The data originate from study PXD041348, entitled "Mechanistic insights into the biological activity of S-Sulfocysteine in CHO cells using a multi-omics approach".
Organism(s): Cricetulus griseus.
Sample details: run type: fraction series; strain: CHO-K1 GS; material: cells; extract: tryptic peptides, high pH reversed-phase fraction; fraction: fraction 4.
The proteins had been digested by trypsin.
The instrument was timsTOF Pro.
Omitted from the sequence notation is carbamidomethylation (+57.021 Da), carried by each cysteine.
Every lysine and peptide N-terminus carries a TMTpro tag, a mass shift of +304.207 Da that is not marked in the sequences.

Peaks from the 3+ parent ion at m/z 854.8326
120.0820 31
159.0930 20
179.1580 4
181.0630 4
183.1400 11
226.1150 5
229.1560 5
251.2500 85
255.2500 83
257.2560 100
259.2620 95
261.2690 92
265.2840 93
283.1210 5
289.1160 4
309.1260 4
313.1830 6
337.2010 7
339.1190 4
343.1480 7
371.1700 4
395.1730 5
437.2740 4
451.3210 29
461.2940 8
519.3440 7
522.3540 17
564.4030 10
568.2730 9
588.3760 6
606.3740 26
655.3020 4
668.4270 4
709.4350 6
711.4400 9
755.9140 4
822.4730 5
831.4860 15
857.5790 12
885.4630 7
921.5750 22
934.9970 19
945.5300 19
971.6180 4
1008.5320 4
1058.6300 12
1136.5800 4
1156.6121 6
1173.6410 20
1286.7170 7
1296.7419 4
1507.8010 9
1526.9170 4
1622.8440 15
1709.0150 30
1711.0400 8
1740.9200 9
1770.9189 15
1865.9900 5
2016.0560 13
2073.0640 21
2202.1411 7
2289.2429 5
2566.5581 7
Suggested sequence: TISPQNIDILQNPLM[+15.9949]IK, probability 0.99
Modified residues: oxidation on M15; Calculated monoisotopic mass: 2561.4748 Da; Precursor error: +0.5 ppm; Bonds covered: 11 of 16; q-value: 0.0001; Protein: Alpha-galactosidase (Naga, G3I0F7); Organism: Cricetulus griseus; Neutral mass: 2561.476 Da
Peaks accounted for:
120.0820 31 n/a
159.0930 20 n/a
179.1580 4 n/a
181.0630 4 n/a
183.1400 11 n/a
226.1150 5 n/a
229.1560 5 n/a
251.2500 85 n/a
255.2500 83 n/a
257.2560 100 n/a
259.2620 95 n/a
261.2690 92 n/a
265.2840 93 n/a
283.1210 5 n/a
289.1160 4 n/a
309.1260 4 n/a
313.1830 6 n/a
337.2010 7 n/a
339.1190 4 n/a
343.1480 7 n/a
371.1700 4 n/a
395.1730 5 n/a
437.2740 4 n/a
451.3210 29 y1
461.2940 8 y5(2+)
519.3440 7 b2
522.3540 17 n/a
564.4030 10 y2
568.2730 9 n/a
588.3760 6 b3-H2O
606.3740 26 b3
655.3020 4 n/a
668.4270 4 n/a
709.4350 6 n/a
711.4400 9 y3
755.9140 4 n/a
822.4730 5 n/a
831.4860 15 b5
857.5790 12 y5-CH4SO
885.4630 7 n/a
921.5750 22 y5
934.9970 19 n/a
945.5300 19 b6
971.6180 4 y6-CH4SO
1008.5320 4 n/a
1058.6300 12 b7
1136.5800 4 n/a
1156.6121 6 b8-NH3
1173.6410 20 b8
1286.7170 7 b9
1296.7419 4 n/a
1507.8010 9 n/a
1526.9170 4 n/a
1622.8440 15 n/a
1709.0150 30 n/a
1711.0400 8 n/a
1740.9200 9 n/a
1770.9189 15 n/a
1865.9900 5 n/a
2016.0560 13 n/a
2073.0640 21 n/a
2202.1411 7 n/a
2289.2429 5 n/a
2566.5581 7 n/a